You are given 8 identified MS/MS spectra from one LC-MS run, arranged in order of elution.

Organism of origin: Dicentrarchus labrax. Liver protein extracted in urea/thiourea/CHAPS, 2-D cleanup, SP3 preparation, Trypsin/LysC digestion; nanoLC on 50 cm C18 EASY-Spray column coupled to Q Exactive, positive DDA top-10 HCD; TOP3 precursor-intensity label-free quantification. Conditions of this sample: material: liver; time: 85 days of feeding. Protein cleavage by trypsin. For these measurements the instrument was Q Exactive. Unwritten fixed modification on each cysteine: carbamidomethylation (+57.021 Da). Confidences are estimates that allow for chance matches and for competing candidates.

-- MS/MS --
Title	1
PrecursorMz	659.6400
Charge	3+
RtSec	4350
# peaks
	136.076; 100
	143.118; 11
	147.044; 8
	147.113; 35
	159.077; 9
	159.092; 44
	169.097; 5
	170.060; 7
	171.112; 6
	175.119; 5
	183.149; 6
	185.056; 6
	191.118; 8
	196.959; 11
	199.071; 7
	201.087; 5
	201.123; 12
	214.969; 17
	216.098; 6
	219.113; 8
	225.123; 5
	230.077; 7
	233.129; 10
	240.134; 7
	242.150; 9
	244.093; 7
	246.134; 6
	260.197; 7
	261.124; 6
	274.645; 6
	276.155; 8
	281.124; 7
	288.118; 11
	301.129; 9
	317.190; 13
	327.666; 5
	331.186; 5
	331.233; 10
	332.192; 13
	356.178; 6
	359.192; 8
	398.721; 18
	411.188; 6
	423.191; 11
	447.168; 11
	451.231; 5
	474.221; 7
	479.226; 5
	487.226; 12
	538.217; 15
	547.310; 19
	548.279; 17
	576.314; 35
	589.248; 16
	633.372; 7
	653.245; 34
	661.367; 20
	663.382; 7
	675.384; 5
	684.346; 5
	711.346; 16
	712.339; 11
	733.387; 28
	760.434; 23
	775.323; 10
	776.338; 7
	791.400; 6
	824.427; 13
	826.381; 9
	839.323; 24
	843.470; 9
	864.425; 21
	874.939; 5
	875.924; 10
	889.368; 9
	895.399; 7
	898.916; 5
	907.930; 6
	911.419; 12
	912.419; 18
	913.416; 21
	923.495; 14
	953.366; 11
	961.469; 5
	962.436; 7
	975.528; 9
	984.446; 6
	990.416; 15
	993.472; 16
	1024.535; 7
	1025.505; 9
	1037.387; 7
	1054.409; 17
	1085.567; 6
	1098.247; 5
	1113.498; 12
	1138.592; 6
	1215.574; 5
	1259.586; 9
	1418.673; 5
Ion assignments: 147.113: y1 +K | 260.197: y2 +I | 331.233: y3 +A | 547.310: y5 +SE | 733.387: y6 +W | 864.425: y7 +M | 993.472: y8 +E | 230.077: b2 +DN | 487.226: b4 +TR | 712.339: b7 +PGA | 826.381: b8 +N | 913.416: b9 +S | 984.446: b10 +A | 1113.498: b11 +E | 895.399: b9-H2O | 684.346: a7 | 288.118: int. SAE | 447.168: int. EMW | 159.092: Imm-W
Proposed sequence: DNTRPGANSAEMWSEAIK (firm, 99%)
Calculated mass: 1975.9058 Da | Cleavages seen: 12 of 17 | Protein: ATP-dependent RNA helicase (ddx1, A0A8C4F2C2)

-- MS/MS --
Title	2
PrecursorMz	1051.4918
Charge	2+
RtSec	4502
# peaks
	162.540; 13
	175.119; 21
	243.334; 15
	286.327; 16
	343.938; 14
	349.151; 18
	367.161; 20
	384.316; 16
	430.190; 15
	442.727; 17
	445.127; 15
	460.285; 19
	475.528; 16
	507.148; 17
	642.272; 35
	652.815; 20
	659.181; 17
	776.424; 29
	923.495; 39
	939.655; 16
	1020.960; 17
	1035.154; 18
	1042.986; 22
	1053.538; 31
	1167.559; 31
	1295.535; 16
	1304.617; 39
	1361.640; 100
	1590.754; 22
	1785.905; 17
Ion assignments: 175.119: y1 +R | 460.285: y4 +TLA | 776.424: y7 +STQ | 923.495: y8 +F | 1167.559: y10 +DE | 1304.617: y11 +H | 652.815: y11++ | 1361.640: y12 +G | 642.272: b6 | 367.161: b4-H2O | 1042.986: precursor-NH3++
Proposed sequence: (-17.03)-QVSSQEVGHDEFSTQTLAR (good, 90%)
Calculated mass: 2100.9712 Da | Cleavages seen: 8 of 18 | Protein: Spectrin beta chain (sptbn2, A0A8C4DBY1)

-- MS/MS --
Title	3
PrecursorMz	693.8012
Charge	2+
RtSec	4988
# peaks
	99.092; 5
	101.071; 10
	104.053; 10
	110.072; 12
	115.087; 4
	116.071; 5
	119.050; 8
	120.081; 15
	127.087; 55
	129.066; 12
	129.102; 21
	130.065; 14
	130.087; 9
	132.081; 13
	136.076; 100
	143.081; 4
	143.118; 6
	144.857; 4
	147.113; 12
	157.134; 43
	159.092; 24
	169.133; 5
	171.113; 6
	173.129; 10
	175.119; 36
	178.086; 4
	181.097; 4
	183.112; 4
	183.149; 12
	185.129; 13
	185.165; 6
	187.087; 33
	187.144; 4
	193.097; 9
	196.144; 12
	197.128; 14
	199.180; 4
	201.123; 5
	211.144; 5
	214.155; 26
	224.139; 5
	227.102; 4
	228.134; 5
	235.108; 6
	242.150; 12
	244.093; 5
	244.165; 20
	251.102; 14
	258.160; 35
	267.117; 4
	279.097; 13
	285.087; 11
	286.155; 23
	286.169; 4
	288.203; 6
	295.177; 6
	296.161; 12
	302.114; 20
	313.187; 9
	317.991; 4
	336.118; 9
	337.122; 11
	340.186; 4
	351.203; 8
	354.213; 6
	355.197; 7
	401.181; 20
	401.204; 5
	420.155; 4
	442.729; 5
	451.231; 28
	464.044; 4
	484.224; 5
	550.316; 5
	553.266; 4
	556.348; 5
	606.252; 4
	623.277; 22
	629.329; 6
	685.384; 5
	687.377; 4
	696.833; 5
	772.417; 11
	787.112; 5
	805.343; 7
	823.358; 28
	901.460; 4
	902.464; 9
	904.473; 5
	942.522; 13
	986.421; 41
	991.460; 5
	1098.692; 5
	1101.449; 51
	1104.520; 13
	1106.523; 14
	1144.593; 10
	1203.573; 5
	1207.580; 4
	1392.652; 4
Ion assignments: 175.119: y1 +R | 451.231: y3 +FE | 623.277: y5 +GD | 823.358: y7 +EA | 986.421: y8 +Y | 1101.449: y9 +D | 286.155: b2 +VW | 401.181: b3 +D | 606.252: y5-NH3 | 805.343: y7-H2O | 258.160: a2 | 244.093: int. AGD | 120.081: Imm-F | 136.076: Imm-Y | 159.092: Imm-W
Proposed sequence: VWDYEAGDFER (firm, 99%)
Calculated mass: 1385.5888 Da | Cleavages seen: 6 of 10

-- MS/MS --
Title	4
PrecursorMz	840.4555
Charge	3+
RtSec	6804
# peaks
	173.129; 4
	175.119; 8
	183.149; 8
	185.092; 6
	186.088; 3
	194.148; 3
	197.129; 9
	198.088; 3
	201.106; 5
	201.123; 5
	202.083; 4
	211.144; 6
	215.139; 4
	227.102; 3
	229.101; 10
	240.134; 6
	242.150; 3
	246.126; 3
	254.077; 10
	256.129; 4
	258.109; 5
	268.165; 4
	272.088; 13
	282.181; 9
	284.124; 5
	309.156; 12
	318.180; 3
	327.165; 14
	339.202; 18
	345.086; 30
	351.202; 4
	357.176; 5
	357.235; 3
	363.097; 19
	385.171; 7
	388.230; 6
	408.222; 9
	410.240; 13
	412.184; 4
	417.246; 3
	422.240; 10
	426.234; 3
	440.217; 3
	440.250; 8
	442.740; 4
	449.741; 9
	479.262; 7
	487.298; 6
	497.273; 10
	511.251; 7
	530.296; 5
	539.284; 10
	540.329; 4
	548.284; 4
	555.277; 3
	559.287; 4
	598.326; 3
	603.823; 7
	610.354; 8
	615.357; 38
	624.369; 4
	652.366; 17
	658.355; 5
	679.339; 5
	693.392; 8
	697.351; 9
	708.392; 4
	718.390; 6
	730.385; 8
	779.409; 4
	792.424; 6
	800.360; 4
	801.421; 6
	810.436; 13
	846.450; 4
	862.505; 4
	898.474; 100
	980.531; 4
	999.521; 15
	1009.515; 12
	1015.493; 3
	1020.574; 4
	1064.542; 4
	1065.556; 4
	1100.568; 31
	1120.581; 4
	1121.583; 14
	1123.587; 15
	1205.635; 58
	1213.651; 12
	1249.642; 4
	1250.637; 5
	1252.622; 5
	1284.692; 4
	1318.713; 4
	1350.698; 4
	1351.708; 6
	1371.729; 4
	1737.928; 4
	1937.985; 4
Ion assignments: 175.119: y1 +R | 388.230: y3 +VN | 487.298: y4 +V | 615.357: y6 +GA | 730.385: y7 +D | 801.421: y8 +A | 898.474: y9 +P | 449.741: y9++ | 999.521: y10 +T | 1100.568: y11 +T | 1213.651: y12 +I | 1284.692: y13 +A | 1371.729: y14 +S | 256.129: b3 +SAP | 327.165: b4 +A | 440.250: b5 +I | 697.351: b7 +QE | 810.436: b8 +L | 1020.574: b10 +PI | 598.326: y6-NH3 | 846.450: y17-H2O++ | 309.156: b4-H2O | 422.240: b5-H2O | 679.339: b7-H2O | 792.424: b8-H2O | 240.134: int. APA | 282.181: int. PAI | 284.124: int. PAD | 339.202: int. PIQ | 385.171: int. TPAD | 410.240: int. PAIQ | 412.184: int. PADGA | 426.234: int. PIQS | 497.273: int. PIQSA | 511.251: int. PADGAV | 539.284: int. PAIQE | 610.354: int. PIQSAI | 652.366: int. PAIQEL
Proposed sequence: SAPAIQELPIQSAITTPADGAVVNR (firm, 99%)
Calculated mass: 2518.3391 Da | Cleavages seen: 18 of 24 | Protein: Sulfite oxidase (suox, A0A8C4EDH6)

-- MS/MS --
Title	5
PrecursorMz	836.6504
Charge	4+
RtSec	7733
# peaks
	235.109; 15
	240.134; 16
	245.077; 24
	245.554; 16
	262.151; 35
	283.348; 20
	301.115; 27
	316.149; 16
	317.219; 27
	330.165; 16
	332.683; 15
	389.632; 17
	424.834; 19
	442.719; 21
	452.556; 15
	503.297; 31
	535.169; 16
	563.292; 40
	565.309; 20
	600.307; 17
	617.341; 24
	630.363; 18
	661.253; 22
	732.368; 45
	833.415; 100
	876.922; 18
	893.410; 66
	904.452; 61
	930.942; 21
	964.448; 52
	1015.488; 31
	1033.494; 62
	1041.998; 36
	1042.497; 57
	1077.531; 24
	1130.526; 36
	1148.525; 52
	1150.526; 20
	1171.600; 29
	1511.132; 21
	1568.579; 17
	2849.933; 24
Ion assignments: 317.219: y3 +GIK | 503.297: y4 +W | 617.341: y5 +N | 732.368: y6 +D | 833.415: y7 +T | 904.452: y8 +A | 1033.494: y9 +E | 1148.525: y10 +D | 1041.998: b19++ | 1015.488: y9-H2O | 245.077: int. DE | 316.149: int. LSD | 330.165: int. LSE | 1042.497: b19++ M+1
Proposed sequence: NLSELLSDREGIAHSMQSNLDEATDNWGIK (good, 90%)
Calculated mass: 3342.5786 Da | Cleavages seen: 9 of 29 | Protein: Stomatin (EPB72)-like 3b (stoml3b, A0A8C4H4Y3)

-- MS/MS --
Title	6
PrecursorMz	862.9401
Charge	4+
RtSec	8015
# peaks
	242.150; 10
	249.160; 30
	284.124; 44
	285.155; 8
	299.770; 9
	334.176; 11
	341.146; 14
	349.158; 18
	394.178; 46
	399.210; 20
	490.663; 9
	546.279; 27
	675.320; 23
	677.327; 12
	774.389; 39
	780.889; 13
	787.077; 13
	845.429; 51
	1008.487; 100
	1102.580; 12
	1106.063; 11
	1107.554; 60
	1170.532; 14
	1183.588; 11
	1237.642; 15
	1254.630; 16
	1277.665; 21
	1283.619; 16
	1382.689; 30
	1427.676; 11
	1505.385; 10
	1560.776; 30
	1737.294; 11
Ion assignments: 399.210: y3 +SHR | 546.279: y4 +F | 675.320: y5 +E | 774.389: y6 +V | 845.429: y7 +A | 1008.487: y8 +Y | 1107.554: y9 +V | 1277.665: y11 +GL | 1560.776: y14 +GPE | 780.889: y14++ | 1106.063: y20++ | 394.178: b3 +VMY | 242.150: int. LGA | 284.124: int. GPE | 334.176: int. YLG | 341.146: int. GPEG
Proposed sequence: VMYLGAASGTTVSHVSDIVGPEGLVYAVEFSHR (good, 90%)
Calculated mass: 3447.7133 Da | Cleavages seen: 11 of 32

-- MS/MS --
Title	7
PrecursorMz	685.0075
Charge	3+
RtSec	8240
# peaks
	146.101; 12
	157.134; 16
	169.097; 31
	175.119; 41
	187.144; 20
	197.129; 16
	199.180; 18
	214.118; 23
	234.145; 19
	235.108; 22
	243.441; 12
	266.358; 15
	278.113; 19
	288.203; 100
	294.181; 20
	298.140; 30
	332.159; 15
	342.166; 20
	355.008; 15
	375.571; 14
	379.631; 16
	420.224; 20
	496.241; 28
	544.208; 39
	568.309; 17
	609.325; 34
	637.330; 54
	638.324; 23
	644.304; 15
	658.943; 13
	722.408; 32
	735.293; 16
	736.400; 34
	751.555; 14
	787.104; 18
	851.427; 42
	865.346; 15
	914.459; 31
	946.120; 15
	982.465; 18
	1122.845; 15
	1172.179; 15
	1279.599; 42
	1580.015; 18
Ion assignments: 175.119: y1 +R | 288.203: y2 +L | 637.330: y5 +SFD | 736.400: y6 +V | 851.427: y7 +D | 982.465: y8 +M | 1279.599: y11 +PAE | 214.118: b3 +GGV | 644.304: b7-NH3 | 298.140: int. PAE | 544.208: int. PAEMD
Proposed sequence: GGVAYNVIPAEMDVSFDLR (good, 90%)
Calculated mass: 2051.9986 Da | Cleavages seen: 8 of 18 | Protein: N-acyl-aliphatic-L-amino acid amidohydrolase (LOC127372257, A0A8C4HKW9)

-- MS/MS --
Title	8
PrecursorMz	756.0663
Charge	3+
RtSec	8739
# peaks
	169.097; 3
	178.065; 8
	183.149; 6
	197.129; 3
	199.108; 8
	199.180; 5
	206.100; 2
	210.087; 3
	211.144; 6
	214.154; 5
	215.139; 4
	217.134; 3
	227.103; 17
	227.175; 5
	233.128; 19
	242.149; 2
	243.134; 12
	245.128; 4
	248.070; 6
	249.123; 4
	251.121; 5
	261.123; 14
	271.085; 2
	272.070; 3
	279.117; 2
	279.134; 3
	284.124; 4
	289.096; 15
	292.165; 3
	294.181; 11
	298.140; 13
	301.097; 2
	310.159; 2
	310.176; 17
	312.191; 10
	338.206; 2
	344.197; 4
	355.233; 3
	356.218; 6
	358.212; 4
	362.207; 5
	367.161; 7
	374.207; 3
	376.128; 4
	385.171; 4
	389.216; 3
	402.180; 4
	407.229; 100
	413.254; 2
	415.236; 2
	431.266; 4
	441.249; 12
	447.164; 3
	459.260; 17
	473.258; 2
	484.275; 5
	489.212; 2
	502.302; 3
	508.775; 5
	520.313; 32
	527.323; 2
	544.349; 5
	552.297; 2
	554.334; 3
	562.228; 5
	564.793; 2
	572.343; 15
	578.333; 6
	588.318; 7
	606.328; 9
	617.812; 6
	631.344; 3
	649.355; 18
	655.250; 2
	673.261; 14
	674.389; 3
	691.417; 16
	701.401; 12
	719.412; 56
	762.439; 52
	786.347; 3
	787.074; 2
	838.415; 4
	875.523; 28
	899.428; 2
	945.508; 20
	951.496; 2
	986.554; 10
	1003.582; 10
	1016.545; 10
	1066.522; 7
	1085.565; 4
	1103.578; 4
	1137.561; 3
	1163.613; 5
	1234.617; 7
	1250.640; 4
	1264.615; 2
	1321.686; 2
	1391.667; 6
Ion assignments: 310.176: y2 +YK | 407.229: y3 +P | 520.313: y4 +L | 649.355: y5 +E | 762.439: y6 +L | 875.523: y7 +I | 1003.582: y8 +Q | 1163.613: y9 +C | 1250.640: y10 +S | 1321.686: y11 +A | 245.128: b2 +FP | 358.212: b3 +L | 459.260: b4 +T | 606.328: b5 +F | 719.412: b6 +I | 945.508: b8 +PE | 1016.545: b9 +A | 1103.578: b10 +S | 1391.667: b12 +CQ | 292.165: y2-H2O | 389.216: y3-H2O | 502.302: y4-H2O | 631.344: y5-H2O | 986.554: y8-NH3 | 441.249: b4-H2O | 588.318: b5-H2O | 701.401: b6-H2O | 1085.565: b10-H2O | 217.134: a2 | 431.266: a4 | 578.333: a5 | 691.417: a6 | 183.149: int. PL-CO | 197.129: int. LT-H2O | 199.108: int. PE-CO | 199.180: int. IL-CO | 211.144: int. PL | 214.154: int. QI-CO | 215.139: int. LT | 227.103: int. PE | 227.175: int. IL | 233.128: int. PY-CO | 242.149: int. QI | 243.134: int. LE | 248.070: int. SC | 249.123: int. TF | 261.123: int. PY | 289.096: int. CQ | 294.181: int. PLT-H2O | 298.140: int. PEA | 312.191: int. PLT | 338.206: int. ILE-H2O | 344.197: int. LTF-H2O | 355.233: int. QIL | 356.218: int. ILE | 362.207: int. LTF | 374.207: int. LPY | 376.128: int. SCQ | 385.171: int. PEAS | 402.180: int. CQI | 447.164: int. ASCQ | 484.275: int. QILE | 489.212: int. SCQI | 572.343: int. PLTFI | 673.261: int. PEASCQ
Proposed sequence: FPLTFIPEASCQILELPYK (firm, 98%)
Calculated mass: 2265.1755 Da | Cleavages seen: 15 of 18